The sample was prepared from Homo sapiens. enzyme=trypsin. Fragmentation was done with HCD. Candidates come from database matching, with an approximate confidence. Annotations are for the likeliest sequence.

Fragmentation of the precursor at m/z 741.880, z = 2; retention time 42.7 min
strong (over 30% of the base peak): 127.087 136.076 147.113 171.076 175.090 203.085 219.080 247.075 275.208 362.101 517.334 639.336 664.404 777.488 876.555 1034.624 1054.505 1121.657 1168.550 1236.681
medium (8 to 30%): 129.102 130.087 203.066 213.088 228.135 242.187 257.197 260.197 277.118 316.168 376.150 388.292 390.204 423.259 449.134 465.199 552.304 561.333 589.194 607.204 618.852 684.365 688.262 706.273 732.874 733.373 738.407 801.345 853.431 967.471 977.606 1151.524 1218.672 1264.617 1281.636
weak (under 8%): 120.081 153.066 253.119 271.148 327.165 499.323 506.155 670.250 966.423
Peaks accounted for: 120.08 (immonium F) | 129.10 (y1-H2O) | 130.09 (y1-NH3) | 147.11 (y1) | 203.07 (DS internal) | 219.08 (a2) | 242.19 (IK internal) | 247.08 (b2) | 257.20 (y2-H2O) | 275.21 (y2) | 277.12 (FE internal) | 362.10 (b3) | 388.29 (y3) | 390.20 (LFE internal) | 449.13 (b4) | 499.32 (y4-H2O) | 506.16 (b5) | 517.33 (y4) | 561.33 (y10++) | 589.19 (b6-H2O) | 607.20 (b6) | 618.85 (y11++) | 664.40 (y5) | 684.37 (y12++) | 688.26 (b7-H2O) | 706.27 (b7) | 732.87 (precursor-H2O++) | 733.37 (precursor-NH3++) | 777.49 (y6) | 801.35 (b8-H2O) | 876.56 (y7) | 966.42 (b9) | 977.61 (y8) | 1034.62 (y9) | 1121.66 (y10) | 1218.67 (y11-H2O) | 1236.68 (y11)
Top candidate: DMDSGTVLFEIKK
Chance of being right: 0.99
Elemental formula: C65H107N15O22S
Calculated mass: 1481.7436 Da
Matched intensity: 60%
From protein: Protein unc-119 homolog A (UNC119, Q13432)
Location: 95-107
Measured neutral mass: 1481.745 Da
Order not fixed by the main ion series: none